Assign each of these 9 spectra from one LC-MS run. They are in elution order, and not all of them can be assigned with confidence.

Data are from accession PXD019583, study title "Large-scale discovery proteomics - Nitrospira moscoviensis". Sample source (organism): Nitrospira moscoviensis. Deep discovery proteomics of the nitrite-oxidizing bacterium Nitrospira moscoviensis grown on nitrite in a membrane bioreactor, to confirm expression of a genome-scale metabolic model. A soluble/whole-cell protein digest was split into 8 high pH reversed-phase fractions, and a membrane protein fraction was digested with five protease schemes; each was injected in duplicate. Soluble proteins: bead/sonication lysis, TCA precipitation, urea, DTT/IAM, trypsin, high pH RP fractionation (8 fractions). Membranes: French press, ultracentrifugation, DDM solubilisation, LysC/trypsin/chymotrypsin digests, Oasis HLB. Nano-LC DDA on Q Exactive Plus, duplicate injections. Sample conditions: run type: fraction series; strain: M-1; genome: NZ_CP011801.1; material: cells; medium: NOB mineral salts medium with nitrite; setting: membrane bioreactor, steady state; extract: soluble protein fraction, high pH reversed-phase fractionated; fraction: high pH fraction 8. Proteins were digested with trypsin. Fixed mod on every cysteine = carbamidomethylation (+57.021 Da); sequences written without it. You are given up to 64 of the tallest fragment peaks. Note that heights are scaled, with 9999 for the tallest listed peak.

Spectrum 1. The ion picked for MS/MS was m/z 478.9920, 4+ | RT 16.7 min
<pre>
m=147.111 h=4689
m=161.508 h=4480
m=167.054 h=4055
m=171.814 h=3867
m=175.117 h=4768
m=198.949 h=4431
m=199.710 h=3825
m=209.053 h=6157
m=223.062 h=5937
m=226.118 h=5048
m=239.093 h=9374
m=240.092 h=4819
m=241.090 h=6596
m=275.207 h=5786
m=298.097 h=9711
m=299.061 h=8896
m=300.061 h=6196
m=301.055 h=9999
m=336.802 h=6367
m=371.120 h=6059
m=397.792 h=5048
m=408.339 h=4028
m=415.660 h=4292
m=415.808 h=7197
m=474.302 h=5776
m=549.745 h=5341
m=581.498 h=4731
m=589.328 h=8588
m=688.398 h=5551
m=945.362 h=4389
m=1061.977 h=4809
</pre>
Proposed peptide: CHDGADKTQIVVDAQKK
Estimated probability: 0.90
Lower-ranked matches: none
Fragment matches:
147.111  y1
275.207  y2
298.097  b2
474.302  y4
589.328  y5
688.398  y6

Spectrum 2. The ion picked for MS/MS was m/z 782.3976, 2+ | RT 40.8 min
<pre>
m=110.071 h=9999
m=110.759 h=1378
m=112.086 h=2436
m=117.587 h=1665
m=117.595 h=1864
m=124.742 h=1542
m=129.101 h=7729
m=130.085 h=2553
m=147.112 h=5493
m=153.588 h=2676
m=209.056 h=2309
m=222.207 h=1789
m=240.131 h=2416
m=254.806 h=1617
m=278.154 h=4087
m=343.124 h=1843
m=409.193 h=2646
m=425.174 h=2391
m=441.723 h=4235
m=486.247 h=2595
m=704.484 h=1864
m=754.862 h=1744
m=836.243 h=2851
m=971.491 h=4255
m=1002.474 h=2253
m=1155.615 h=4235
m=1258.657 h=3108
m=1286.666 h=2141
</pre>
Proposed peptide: RIEAQTGSGALAMMK
Estimated probability: 0.90
Lower-ranked matches: none
Fragment matches:
112.086  imm R-NH3
129.101  y1-H2O
130.085  y1-NH3
147.112  y1
278.154  y2
409.193  y3
441.723  b9-H2O++
486.247  b10++
971.491  b10
1155.615  b12
1258.657  a13
1286.666  b13

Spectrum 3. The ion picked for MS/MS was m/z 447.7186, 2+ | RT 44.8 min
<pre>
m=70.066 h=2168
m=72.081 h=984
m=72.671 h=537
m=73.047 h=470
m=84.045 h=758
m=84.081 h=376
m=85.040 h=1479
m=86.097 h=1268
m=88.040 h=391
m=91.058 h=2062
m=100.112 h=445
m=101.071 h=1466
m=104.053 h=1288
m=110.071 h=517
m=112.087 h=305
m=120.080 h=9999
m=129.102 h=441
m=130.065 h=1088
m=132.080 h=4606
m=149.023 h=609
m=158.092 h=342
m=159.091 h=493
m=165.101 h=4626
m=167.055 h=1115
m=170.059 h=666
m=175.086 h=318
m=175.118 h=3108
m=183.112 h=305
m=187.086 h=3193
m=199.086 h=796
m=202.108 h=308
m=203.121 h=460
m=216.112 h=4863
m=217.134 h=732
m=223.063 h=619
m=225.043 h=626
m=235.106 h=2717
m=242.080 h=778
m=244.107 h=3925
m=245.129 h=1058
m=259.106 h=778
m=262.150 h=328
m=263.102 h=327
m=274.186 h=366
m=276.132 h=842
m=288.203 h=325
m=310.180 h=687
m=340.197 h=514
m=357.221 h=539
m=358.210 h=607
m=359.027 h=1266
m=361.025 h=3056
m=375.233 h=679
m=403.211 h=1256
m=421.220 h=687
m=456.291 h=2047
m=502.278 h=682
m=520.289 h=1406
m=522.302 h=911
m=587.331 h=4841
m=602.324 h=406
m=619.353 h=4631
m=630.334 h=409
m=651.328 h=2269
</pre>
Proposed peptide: GWMVM[Oxidation]VR
Estimated probability: 0.99
Lower-ranked matches: none
Fragment matches:
72.081  imm V
104.053  imm M
112.087  imm R-NH3
158.092  y1-NH3
159.091  imm W
175.118  y1
216.112  a2
244.107  b2
274.186  y2
357.221  y3-CH4SO
403.211  y3-H2O
421.220  y3
456.291  y4-CH4SO
502.278  y4-H2O
520.289  y4
587.331  y5-CH4SO
651.328  y5

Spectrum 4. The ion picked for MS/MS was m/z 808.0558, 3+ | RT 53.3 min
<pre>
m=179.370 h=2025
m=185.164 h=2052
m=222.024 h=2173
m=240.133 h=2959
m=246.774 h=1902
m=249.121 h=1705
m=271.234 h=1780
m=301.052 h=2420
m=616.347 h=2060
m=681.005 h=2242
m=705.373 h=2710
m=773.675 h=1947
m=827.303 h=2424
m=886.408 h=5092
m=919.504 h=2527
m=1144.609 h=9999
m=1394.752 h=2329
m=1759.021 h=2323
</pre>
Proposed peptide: KEFFVSQDCHPQTIAVMQTR
Estimated probability: 0.60
Lower-ranked matches: none
Fragment matches:
240.133  b2-H2O
705.373  y6
886.408  y15++
919.504  y8
1144.609  y10

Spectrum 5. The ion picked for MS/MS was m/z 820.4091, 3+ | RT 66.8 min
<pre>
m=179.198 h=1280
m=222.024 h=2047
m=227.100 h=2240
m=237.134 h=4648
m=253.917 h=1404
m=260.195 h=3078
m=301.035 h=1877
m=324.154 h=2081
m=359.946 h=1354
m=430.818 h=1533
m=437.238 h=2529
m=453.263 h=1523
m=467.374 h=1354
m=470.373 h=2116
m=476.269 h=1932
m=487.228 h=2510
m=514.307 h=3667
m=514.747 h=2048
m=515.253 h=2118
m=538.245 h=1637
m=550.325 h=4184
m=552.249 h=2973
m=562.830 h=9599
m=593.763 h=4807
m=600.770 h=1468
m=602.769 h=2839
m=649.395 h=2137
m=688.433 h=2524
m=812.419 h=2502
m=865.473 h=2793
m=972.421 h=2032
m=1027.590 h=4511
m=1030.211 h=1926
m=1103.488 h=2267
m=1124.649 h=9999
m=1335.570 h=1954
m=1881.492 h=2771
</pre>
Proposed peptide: VHAGPHVCGGMTMPPEIIVSEIK
Estimated probability: 0.90
Lower-ranked matches: none
Fragment matches:
227.100  int PE
237.134  b2
260.195  y2
324.154  int PPE
437.238  int PPEI
476.269  y4
514.307  y9++
550.325  int PPEII
552.249  b11++
562.830  y10++
593.763  b12-H2O++
602.769  b12++
1027.590  y9
1103.488  b11
1124.649  y10
1335.570  b13

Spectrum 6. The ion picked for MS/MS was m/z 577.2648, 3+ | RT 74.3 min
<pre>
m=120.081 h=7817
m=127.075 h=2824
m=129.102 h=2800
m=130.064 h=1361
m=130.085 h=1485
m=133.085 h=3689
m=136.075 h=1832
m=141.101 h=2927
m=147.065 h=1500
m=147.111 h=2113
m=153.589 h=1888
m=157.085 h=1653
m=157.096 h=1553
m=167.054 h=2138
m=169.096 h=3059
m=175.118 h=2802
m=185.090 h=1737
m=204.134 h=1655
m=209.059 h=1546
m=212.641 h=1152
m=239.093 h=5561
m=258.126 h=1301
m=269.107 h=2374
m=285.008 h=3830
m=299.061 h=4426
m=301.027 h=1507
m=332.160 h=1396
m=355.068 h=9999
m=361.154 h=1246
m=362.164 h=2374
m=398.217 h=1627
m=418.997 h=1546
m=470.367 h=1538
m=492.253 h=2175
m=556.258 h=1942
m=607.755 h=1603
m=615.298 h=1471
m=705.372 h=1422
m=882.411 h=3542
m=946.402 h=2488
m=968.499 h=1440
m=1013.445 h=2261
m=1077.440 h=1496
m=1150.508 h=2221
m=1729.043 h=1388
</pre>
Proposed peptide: APSFIHMGAFDFM[Oxidation]SR
Estimated probability: 0.90
Lower-ranked matches: none
Fragment matches:
120.081  imm F
141.101  a2
169.096  b2
175.118  y1
332.160  int PSF
398.217  int FIH
492.253  y4-CH4SO
607.755  y10++
882.411  y8-CH4SO
946.402  y8
1013.445  y9-CH4SO
1077.440  y9
1150.508  y10-CH4SO

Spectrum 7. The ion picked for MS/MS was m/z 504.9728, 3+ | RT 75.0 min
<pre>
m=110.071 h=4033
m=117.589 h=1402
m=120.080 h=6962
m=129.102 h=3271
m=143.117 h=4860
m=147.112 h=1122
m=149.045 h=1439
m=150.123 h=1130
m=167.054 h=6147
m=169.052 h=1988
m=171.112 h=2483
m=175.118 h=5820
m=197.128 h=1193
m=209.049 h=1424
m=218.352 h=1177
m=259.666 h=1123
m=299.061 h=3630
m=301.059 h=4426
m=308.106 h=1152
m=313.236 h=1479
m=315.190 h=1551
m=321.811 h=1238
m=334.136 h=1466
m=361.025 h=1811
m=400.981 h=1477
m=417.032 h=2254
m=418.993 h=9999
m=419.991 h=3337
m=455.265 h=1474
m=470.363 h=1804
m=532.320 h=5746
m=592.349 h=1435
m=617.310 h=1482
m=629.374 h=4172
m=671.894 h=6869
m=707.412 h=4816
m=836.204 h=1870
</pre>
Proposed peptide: VAFTRPVLPPFLR
Estimated probability: 0.90
Lower-ranked matches: none
Fragment matches:
120.080  imm F
143.117  a2
171.112  b2
175.118  y1
315.190  y5++
455.265  int LPPF
532.320  y4
629.374  y5
671.894  y11++
707.412  y12++

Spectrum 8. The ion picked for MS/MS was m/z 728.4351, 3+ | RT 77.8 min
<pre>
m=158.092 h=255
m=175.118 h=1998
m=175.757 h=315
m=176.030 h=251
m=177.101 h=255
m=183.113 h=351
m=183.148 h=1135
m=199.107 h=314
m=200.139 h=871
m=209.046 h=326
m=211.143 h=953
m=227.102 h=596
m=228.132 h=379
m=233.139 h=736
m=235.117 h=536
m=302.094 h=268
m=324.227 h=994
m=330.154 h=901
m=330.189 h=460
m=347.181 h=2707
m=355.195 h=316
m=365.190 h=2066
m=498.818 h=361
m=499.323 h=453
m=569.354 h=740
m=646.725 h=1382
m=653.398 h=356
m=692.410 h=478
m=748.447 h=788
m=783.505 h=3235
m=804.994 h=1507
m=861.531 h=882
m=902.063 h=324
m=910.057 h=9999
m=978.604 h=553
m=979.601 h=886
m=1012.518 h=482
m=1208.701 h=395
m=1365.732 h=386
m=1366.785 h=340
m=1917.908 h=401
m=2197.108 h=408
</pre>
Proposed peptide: NLHPILISAVERPLIASALR
Estimated probability: 0.90
Lower-ranked matches: none
Fragment matches:
158.092  y1-NH3
175.118  y1
183.148  int PI-CO
200.139  a2
211.143  int PI
228.132  b2
235.117  int HP
324.227  int PIL
347.181  b3-H2O
365.190  b3
498.818  y9++
499.323  y9++ isotope
748.447  y14++
804.994  y15++
861.531  y16++
910.057  y17++
979.601  y9-NH3

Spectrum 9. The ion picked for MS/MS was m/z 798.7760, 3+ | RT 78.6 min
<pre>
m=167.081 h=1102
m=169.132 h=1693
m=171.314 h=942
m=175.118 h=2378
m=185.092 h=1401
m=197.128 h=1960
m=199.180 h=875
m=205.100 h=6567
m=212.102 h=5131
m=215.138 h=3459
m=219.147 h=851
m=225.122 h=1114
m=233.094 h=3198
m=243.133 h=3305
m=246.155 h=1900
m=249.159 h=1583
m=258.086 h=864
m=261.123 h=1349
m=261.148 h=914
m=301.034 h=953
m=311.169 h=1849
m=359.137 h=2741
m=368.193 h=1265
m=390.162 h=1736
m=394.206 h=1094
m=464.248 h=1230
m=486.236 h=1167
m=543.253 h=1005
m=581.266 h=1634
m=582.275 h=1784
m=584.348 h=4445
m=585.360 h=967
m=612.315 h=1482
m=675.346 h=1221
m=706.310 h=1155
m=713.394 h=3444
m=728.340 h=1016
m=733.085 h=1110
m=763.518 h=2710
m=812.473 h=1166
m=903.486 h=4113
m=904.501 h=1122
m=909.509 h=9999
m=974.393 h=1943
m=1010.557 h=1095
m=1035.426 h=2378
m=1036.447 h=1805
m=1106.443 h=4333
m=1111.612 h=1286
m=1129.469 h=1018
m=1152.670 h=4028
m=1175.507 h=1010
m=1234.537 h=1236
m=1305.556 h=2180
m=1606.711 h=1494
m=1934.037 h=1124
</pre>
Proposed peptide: VALLRPIPYEMTTPVEGPVGVR
Estimated probability: 0.90
Lower-ranked matches: none
Fragment matches:
175.118  y1
311.169  int GPVG
390.162  int PYE
584.348  y6
713.394  y7
763.518  b7
909.509  y9
1010.557  y10
1111.612  y11
1152.670  b10